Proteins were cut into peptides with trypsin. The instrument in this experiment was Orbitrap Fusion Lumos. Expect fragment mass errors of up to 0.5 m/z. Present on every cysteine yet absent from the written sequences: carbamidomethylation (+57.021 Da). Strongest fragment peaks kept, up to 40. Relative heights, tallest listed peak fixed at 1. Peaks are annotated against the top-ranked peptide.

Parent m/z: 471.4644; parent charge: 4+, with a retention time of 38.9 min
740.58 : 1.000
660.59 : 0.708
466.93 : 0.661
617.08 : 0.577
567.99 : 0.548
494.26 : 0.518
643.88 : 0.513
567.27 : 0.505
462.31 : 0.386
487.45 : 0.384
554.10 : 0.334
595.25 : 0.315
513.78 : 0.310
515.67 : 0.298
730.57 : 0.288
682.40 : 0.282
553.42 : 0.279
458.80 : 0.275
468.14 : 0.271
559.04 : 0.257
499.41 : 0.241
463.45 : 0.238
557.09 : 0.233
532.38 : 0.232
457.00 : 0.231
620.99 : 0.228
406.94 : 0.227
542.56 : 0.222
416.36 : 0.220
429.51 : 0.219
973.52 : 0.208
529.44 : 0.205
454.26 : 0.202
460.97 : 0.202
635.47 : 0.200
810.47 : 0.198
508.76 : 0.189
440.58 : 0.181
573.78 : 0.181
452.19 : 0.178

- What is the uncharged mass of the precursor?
  Subtract 1.00728 from the m/z and multiply the result by 4: 1881.828 Da.

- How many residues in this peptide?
  The peptide has 15 residues.

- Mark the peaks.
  {"y3": 416.36, "y4": 553.42, "y5": 682.40, "y6": 810.47, "y7": 973.52, "y7^2+": 487.45, "y8^2+": 567.27, "y9^2+": 617.08, "y10^2+": 660.59, "y11^2+": 740.58, "y11^3+": 494.26, "precursor-H2O^4+": 466.93}

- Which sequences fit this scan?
  TNGMCSVCYKEHLQR [secure, 99%]

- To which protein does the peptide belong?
  AN1-type zinc finger protein 6 (ZFAND6, A0A6J0SR33), residues 26 to 40; number of other genes with the same peptide: 1.

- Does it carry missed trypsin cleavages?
  n = 1; after K10.